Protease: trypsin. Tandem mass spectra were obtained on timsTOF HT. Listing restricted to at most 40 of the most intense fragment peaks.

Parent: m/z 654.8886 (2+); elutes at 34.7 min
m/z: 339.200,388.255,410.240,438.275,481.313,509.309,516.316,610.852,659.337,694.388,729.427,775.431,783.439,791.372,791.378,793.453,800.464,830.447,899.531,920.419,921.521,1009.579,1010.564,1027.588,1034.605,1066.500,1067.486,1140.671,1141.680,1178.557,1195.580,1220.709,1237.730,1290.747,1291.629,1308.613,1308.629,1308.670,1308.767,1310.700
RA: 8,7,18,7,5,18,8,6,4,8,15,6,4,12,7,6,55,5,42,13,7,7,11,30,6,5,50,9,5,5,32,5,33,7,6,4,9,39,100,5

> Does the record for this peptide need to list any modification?
None to report.

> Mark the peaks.
y3+ +IQK (388.255), y4+ +Q (516.316), y6+ +NV (729.427), y7+ +A (800.464), y8+ +V (899.531), y9+ +Q (1027.588), y10+ +L (1140.671), y11+ +P (1237.730), b4+ (410.240), b5+ +V (509.309), b7+ +AN (694.388), b8+ +V (793.453), b9+ +Q (921.521), b10+ +I (1034.605), y7-NH3+ (783.439), y9-NH3+ (1010.564), y11-NH3+ (1220.709), y11-NH3++ (610.852), a5+ (481.313), p+ (1308.767), int. PLQV (438.275), y10+ iso1 (1141.680)

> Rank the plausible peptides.
APLQVANVQIQK - confident, 99%